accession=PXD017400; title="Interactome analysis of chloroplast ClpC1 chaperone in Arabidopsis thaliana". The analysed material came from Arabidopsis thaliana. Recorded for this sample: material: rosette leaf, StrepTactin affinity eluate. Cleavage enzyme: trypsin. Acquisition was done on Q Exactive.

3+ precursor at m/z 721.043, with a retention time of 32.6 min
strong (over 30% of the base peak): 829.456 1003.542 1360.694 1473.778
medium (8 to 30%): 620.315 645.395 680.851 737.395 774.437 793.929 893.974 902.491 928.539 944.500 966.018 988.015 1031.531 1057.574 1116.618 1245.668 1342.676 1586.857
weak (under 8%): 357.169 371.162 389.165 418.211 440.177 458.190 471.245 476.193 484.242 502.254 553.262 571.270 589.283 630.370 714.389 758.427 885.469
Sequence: VSSTEALIDELTQELEQKK
Confidence: firm, 99%
Mods: none; Monoisotopic mass: 2160.1162 Da; Share of listed intensity explained: 83%; Bonds covered: 14 of 18; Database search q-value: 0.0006; Observed mass: 2160.107 Da; Stretches of unproven order: L15-K19
Peak annotations: 1360.694 y11, 1473.778 y12, 1003.542 y8, 829.456 y14 2+, 1031.531 y18 2+, 988.015 y17 2+, 1245.668 y10, 737.395 y12 2+, 793.929 y13 2+, 1586.857 y13, 1116.618 y9, 893.974 y15 2+, 1342.676 y11-H2O, 944.500 y16 2+, 902.491 y7, 774.437 y6, 680.851 y11 2+, 645.395 y5, 885.469 y7-NH3, 389.165 int(STEA), 471.245 int(LIDE)